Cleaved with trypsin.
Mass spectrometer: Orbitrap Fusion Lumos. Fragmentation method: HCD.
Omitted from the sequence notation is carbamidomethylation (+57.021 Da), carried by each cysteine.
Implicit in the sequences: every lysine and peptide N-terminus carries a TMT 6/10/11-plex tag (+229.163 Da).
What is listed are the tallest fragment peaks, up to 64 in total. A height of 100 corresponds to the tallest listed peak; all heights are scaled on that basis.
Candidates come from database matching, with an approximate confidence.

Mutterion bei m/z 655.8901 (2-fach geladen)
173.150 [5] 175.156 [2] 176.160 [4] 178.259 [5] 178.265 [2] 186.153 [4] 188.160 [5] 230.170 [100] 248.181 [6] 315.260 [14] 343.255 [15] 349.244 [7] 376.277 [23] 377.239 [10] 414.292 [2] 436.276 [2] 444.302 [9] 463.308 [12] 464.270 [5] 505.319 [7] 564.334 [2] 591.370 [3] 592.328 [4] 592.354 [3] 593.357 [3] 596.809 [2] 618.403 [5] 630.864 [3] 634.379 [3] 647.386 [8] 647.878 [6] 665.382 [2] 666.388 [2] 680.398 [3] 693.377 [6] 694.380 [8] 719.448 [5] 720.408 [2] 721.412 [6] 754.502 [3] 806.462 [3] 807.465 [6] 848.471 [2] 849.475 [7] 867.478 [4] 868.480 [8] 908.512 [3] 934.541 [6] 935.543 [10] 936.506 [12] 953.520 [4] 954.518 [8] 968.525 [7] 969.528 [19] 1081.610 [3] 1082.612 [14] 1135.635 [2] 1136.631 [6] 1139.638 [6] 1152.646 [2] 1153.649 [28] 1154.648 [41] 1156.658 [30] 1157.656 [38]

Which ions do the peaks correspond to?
{"y1": 376.277, "y2": 505.319, "y3": 618.403, "y4": 719.448, "y6": 934.541, "b1": 377.239, "b2": 464.270, "b3": 592.328, "b4": 693.377, "b5": 806.462, "a1": 349.244, "a2": 436.276, "a3": 564.334, "a4": 665.382, "intact tag": 230.170}

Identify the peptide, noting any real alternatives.
FSQTLEK
Match confidence: 98%

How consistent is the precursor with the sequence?
m/z (calc) = 655.8896; error = +0.7 ppm.

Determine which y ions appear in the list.
y1, y2, y3, y4 and y6.

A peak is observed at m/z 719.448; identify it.
You are looking at y4 at m/z 719.448, which corresponds to the last 4 residues (TLEK), charge 1+.